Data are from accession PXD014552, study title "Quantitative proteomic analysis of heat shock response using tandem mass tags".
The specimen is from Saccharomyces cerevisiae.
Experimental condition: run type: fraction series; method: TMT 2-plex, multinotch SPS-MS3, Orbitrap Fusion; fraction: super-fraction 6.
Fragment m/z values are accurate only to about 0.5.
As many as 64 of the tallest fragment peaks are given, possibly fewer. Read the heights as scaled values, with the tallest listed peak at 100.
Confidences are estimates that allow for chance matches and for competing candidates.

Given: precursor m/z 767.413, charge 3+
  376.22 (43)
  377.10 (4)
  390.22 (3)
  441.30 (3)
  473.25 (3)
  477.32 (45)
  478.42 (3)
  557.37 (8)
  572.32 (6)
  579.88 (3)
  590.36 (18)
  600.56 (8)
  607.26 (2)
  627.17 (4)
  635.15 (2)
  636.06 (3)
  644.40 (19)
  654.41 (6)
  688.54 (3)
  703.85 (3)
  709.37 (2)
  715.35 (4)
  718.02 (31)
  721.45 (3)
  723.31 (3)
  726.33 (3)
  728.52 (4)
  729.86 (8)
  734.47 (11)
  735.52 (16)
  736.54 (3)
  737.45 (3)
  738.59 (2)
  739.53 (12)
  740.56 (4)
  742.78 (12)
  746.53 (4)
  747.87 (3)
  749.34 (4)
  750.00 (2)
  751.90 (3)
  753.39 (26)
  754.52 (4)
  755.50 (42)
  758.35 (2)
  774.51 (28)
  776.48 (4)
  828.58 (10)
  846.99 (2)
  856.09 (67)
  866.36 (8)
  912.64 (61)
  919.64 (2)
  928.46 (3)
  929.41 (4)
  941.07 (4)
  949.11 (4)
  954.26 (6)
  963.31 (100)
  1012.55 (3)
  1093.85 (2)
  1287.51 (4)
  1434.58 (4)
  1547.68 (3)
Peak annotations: 376.22 = y_1 +K[TMT6plex], 477.32 = y_2 +T, 590.36 = y_3 +L, 753.39 = y_4 +Y, 390.22 = b_1 +[TMT6plex]-C[Carbamidomethyl], 715.35 = b_4 +PID, 828.58 = b_5 +L, 929.41 = b_6 +T, 579.88 = b_8++ +ND, 1287.51 = b_9 +E, 644.40 = b_9++, 1434.58 = b_10 +F, 718.02 = b_10++, 1547.68 = b_11 +I, 774.51 = b_11++, 856.09 = b_12++ +Y, 912.64 = b_13++ +L, 963.31 = b_14++ +T, 735.52 = y_4-H2O, 846.99 = b_12-H2O++, 377.10 = y_1 isotope, 478.42 = y_2 isotope, 736.54 = y_4-H2O isotope, 754.52 = y_4 isotope
Peptide: [TMT6plex]-C[Carbamidomethyl]PIDLTNDEFIYLTK[TMT6plex] [99%]
Mods: a TMT 6/10/11-plex tag on the N-terminus, carbamidomethylation on C1 and a TMT 6/10/11-plex tag on K15
Formula: C99[13C]8H168N20[15N]2O31S
Explained intensity: 70%
Source protein: Mitochondrial transcription factor 1 (MTF1, P14908)
Protein's organism: Saccharomyces cerevisiae
Precursor neutral mass: 2299.217 Da
Stretches of unproven order: P2-D4, N7-D8